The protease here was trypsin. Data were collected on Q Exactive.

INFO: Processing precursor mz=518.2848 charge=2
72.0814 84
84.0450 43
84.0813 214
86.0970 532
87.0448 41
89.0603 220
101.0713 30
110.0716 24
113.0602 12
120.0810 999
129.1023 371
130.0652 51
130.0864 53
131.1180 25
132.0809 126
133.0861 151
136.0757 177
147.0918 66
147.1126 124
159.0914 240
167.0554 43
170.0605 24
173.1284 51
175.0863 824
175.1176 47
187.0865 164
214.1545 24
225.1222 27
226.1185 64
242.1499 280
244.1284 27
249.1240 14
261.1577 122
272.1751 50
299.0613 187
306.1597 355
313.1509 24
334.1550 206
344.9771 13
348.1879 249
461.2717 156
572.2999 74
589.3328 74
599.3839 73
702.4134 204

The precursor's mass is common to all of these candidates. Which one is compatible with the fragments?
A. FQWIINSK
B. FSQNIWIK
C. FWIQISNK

C.

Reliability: almost certain
Annotated peaks:
immonium F: 120.0810
immonium L/I: 86.0970
y1-H2O: 129.1023
a2: 306.1597
IQ internal: 242.1499
y3: 348.1879
immonium W: 159.0914
immonium K-NH3: 84.0813
b2: 334.1550
y6: 702.4134
y4: 461.2717
y1: 147.1126
y2: 261.1577
y5: 589.3328
y5-NH3: 572.2999
y1-NH3: 130.0864
immonium Q-NH3: 84.0450
immonium Q: 101.0713
y2-NH3: 244.1284
IQ-CO internal: 214.1545